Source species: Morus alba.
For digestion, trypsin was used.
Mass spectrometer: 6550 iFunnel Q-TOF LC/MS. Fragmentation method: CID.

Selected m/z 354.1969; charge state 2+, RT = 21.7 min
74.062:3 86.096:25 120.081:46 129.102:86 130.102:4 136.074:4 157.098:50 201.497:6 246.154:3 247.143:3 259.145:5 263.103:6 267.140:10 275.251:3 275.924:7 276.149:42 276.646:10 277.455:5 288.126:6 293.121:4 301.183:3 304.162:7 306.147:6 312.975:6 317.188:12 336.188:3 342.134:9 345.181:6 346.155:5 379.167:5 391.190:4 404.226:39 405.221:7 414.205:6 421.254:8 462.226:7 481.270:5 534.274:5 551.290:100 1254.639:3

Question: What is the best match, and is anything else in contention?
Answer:
1) GVFSAAR, 90%

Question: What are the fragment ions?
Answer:
mz,ion
120.081,F immonium
129.102,a2
157.098,b2
246.154,y2
247.143,VF internal
267.140,y5-H2O 2+
276.149,y5 2+
304.162,b3
317.188,y3
345.181,prec-H2O 2+
391.190,b4
404.226,y4
462.226,b5
534.274,y5-NH3
551.290,y5

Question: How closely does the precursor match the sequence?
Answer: Theoretical m/z 354.1954; mass error +4.3 ppm.

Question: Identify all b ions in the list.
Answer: b2, b3, b4 and b5.

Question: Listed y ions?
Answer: y2, y3, y4 and y5.